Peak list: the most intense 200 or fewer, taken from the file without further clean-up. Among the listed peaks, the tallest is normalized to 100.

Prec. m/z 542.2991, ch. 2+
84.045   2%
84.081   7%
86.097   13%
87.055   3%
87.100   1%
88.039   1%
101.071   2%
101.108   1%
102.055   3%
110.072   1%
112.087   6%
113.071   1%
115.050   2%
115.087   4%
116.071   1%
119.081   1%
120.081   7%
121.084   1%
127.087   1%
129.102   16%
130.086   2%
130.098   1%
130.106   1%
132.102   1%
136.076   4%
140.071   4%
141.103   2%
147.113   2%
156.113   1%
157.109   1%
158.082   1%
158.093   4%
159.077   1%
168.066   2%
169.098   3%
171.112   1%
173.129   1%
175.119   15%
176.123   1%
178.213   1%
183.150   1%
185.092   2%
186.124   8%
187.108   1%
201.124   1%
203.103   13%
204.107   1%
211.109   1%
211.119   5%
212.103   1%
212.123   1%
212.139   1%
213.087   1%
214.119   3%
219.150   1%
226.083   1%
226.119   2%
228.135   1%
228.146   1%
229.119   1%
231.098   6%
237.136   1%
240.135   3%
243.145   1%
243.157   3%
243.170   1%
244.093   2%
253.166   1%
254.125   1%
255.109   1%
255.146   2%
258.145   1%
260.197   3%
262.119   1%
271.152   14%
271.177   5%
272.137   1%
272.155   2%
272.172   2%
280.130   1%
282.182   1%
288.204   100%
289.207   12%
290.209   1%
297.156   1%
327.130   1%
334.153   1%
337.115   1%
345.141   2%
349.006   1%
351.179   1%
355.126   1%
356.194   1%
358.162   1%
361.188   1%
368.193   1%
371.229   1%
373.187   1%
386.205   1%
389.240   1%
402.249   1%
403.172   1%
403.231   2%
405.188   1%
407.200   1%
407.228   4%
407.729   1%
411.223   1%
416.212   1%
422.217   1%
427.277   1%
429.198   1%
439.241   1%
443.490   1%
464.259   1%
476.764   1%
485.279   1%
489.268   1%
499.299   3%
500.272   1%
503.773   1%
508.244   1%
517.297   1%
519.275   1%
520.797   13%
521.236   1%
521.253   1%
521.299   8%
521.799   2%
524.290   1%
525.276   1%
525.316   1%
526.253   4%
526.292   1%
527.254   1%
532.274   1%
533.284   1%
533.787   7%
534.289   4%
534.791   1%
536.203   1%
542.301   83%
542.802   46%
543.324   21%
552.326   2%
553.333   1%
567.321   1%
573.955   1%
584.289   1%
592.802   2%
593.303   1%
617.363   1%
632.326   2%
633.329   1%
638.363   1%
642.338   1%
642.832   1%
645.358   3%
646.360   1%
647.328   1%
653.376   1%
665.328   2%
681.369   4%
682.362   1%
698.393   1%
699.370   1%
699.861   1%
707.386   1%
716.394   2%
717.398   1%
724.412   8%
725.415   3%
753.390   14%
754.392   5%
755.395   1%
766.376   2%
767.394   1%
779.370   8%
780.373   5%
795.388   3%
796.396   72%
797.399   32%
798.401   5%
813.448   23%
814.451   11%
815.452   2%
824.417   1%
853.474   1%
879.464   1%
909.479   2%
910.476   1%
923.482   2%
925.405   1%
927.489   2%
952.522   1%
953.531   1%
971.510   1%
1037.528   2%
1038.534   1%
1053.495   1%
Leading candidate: FYKEIN[Deamidated]LR
Estimated probability: 90%
Competing matches: none
Elemental formula: C51H78N12O14
Calculated monoisotopic mass: 1082.5760 Da
Precursor mass error: +7.0 ppm
Matched intensity: 59%
Bonds covered: 4 of 7
Residues the ladder does not order: F1-K3, E4-I5
Fragment ions: 288.204 -> y2+, 542.301 -> parent++, 796.396 -> b6+, 542.802 -> parent++ M+1, 797.399 -> b6+ M+1, 175.119 -> y1+, 86.097 -> imm. L/I, 289.207 -> y2+ M+1, 779.370 -> b6-NH3+, 84.081 -> imm. K-NH3, 533.787 -> parent-NH3++, 120.081 -> imm. F, 112.087 -> imm. R-NH3, 271.177 -> y2-NH3+, 780.373 -> b6-NH3+ M+1, 798.401 -> b6+ M+2, 681.369 -> b5+, 158.093 -> y1-NH3+, 534.289 -> internal YKEI, 136.076 -> imm. Y, 102.055 -> imm. E, 499.299 -> y4-NH3+, 240.135 -> internal KE-H2O, 645.358 -> y5+, 84.045 -> imm. E-H2O, 403.231 -> y3+, 909.479 -> b7+, 910.476 -> b7+ M+1, 439.241 -> b3+, 422.217 -> b3-NH3+, 87.100 -> imm. L/I M+1, 201.124 -> internal IN[Deamidated]-CO, 653.376 -> a5+, 682.362 -> b5+ M+1, 229.119 -> internal IN[Deamidated], 290.209 -> y2+ M+2, 386.205 -> y3-NH3+, 176.123 -> y1+ M+1, 646.360 -> y5+ M+1, 121.084 -> imm. F M+1, 157.109 -> y1-H2O+, 533.284 -> parent-H2O++, 258.145 -> internal KE, 101.108 -> imm. K, 358.162 -> internal EIN[Deamidated], 371.229 -> internal KEI

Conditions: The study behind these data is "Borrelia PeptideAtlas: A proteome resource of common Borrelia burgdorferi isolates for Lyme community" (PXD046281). organism=Borreliella burgdorferi. Recorded for this sample: run type: fraction series; strain: B31-5A4; extract: total proteome, high pH reversed-phase fractionation; fraction: fraction 9.